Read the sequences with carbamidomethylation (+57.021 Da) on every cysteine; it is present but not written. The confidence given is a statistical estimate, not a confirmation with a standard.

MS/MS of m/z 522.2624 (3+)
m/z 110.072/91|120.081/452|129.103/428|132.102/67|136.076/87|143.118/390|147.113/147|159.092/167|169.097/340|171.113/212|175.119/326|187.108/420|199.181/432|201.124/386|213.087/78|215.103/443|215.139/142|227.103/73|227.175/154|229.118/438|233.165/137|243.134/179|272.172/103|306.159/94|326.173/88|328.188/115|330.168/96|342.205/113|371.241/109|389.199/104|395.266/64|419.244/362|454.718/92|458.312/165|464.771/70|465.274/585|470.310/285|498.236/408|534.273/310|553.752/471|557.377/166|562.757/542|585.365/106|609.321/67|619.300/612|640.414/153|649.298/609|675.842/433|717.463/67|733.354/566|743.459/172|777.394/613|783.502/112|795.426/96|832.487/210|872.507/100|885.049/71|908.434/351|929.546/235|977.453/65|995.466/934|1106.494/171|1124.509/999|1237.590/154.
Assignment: VDLIESMKDDIMR, 0.99
PTMs: none
Elemental formula: C65H113N17O23S2
Theoretical neutral mass: 1563.7637 Da
Error: +1.1 ppm
Precursor neutral mass: 1563.765 Da
Termini: one end was not made by the enzyme
Identified fragments: y1 at 175.119, a2 at 187.108, internal LI-CO at 199.181, internal DL-CO at 201.124, b2 at 215.103, internal IE-CO at 215.139, internal LI at 227.175, internal DL at 229.118, internal IE at 243.134, y2 at 306.159, b3 at 328.188, internal IES at 330.168, internal DLI at 342.205, y6²⁺ at 389.199, y3 at 419.244, y7²⁺ at 454.718, y8²⁺ at 498.236, y4 at 534.273, y9-H2O²⁺ at 553.752, y9²⁺ at 562.757, y10²⁺ at 619.300, y5 at 649.298, y11²⁺ at 675.842, y12²⁺ at 733.354, y6 at 777.394, y7 at 908.434, y8-H2O at 977.453, y8 at 995.466, y9-H2O at 1106.494, y9 at 1124.509, y10 at 1237.590

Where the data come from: The sample derives from Saccharomyces cerevisiae. Experimental condition: material: affinity-purified protein complexes from cell lysate; medium: YPD rich medium; time: grown to OD600 1.0; extract: anti-FLAG or IgG bead affinity purification, on-bead trypsin digest. Proteolytic enzyme: trypsin. The peptide ions were fragmented by HCD; the mass spectrometer was Q Exactive HF.